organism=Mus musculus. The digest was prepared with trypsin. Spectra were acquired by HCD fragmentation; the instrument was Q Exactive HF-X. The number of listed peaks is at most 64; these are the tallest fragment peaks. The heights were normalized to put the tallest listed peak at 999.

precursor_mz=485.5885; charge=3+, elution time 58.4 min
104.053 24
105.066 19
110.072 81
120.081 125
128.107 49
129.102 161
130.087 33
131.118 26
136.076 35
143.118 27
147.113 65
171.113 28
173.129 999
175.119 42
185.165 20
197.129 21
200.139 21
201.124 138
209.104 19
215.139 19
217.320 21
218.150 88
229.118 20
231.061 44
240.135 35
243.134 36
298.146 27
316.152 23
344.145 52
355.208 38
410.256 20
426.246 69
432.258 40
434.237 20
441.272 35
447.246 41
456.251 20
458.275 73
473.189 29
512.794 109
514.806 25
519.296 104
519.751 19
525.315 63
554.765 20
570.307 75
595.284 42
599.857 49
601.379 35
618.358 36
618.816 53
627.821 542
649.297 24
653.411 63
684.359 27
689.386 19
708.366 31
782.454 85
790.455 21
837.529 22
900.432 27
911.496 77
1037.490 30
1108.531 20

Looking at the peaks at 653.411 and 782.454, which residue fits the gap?
The spacing comes out at 129.043. That corresponds to glutamate (E), residue mass 129.043.

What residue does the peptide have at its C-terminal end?
Lysine, i.e. K.

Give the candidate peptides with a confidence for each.
SIDDLEEKVAHAK
Match confidence: near certain

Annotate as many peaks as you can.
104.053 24 ?
105.066 19 ?
110.072 81 imm. H
120.081 125 ?
128.107 49 ?
129.102 161 y1-H2O
130.087 33 y1-NH3
131.118 26 ?
136.076 35 ?
143.118 27 int(VA-CO)
147.113 65 y1
171.113 28 int(VA)
173.129 999 a2
175.119 42 ?
185.165 20 ?
197.129 21 ?
200.139 21 y2-H2O
201.124 138 b2
209.104 19 int(AH)
215.139 19 int(LE-CO)
217.320 21 ?
218.150 88 y2
229.118 20 int(ID)
231.061 44 int(DD)
240.135 35 ?
243.134 36 int(LE)
298.146 27 ?
316.152 23 b3
344.145 52 int(IDD)
355.208 38 y3
410.256 20 ?
426.246 69 y4
432.258 40 ?
434.237 20 ?
441.272 35 ?
447.246 41 y8-H2O 2+
456.251 20 y8 2+
458.275 73 ?
473.189 29 int(DDLE)
512.794 109 y9 2+
514.806 25 ?
519.296 104 ?
519.751 19 ?
525.315 63 y5
554.765 20 ?
570.307 75 y10 2+
595.284 42 ?
599.857 49 ?
601.379 35 ?
618.358 36 ?
618.816 53 y11-H2O 2+
627.821 542 y11 2+
649.297 24 ?
653.411 63 y6
684.359 27 y12 2+
689.386 19 ?
708.366 31 ?
782.454 85 y7
790.455 21 ?
837.529 22 ?
900.432 27 ?
911.496 77 y8
1037.490 30 ?
1108.531 20 ?

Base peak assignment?
m/z 173.129 is identified as a2, representing the first 2 residues (SI), charge 1+, minus CO.

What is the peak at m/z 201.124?
At m/z 201.124 the ion is b2, which denotes the first 2 residues (SI), charge 1+.

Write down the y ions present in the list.
y1, y2, y3, y4, y5, y6, y7, y8, y9, y10, y11 and y12.

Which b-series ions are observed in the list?
b2 and b3.